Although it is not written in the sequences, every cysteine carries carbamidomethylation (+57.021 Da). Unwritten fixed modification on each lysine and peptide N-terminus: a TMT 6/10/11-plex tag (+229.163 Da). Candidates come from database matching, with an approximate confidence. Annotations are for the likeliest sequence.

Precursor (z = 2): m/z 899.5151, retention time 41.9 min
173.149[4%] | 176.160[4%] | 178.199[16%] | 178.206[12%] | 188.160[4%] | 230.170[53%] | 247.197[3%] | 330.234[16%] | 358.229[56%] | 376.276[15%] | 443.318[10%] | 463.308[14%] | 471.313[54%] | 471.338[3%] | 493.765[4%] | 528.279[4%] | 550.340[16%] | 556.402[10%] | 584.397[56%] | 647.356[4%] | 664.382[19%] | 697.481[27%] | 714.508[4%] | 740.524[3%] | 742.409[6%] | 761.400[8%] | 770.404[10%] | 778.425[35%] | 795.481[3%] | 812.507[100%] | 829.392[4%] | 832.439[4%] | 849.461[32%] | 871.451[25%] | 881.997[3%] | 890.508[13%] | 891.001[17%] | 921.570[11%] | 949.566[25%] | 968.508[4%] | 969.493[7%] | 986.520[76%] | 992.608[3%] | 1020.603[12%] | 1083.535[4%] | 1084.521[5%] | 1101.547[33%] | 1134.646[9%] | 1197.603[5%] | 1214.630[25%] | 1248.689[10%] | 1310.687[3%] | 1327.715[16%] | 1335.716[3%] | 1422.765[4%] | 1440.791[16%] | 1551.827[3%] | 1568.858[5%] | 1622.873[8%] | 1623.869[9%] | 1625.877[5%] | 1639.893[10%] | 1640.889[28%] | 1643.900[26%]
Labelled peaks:
376.276	y1 +K
463.308	y2 +S
550.340	y3 +S
664.382	y4 +N
778.425	y5 +N
849.461	y6 +A
986.520	y7 +H
493.765	y7^2
1101.547	y8 +D
1214.630	y9 +L
1327.715	y10 +L
1440.791	y11 +L
358.229	b1 +Q
471.313	b2 +L
584.397	b3 +L
697.481	b4 +L
812.507	b5 +D
949.566	b6 +H
1020.603	b7 +A
1134.646	b8 +N
1248.689	b9 +N
1335.716	b10 +S
1422.765	b11 +S
647.356	y4-17
761.400	y5-17
832.439	y6-17
968.508	y7-18
969.493	y7-17
1083.535	y8-18
1084.521	y8-17
1197.603	y9-17
1310.687	y10-17
795.481	b5-17
330.234	a1
443.318	a2
556.402	a3
921.570	a6
992.608	a7
890.508	parent-18^2
891.001	parent-17^2
230.170	cleaved tag
First choice: QLLLDHANNSSK - firm, 99%
Modified residues: only the fixed ones
Calculated monoisotopic mass: 1797.0150 Da
Intensity explained: 81%
Bond coverage: 11 of 11
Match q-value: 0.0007
Specificity: one end was not made by the enzyme
Residues the ladder does not order: none

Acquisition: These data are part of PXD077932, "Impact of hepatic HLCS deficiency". Sample from Mus musculus. Sample conditions: run type: fraction series; material: liver; genotype: Hlcs floxed; time: 24 h fasted; tmt mix: eGFP-injected control and iCre-injected Hlcs liver knockout; fraction: 9. Protease for the digest: trypsin. MS2 spectra: HCD, acquired on Orbitrap Fusion Lumos.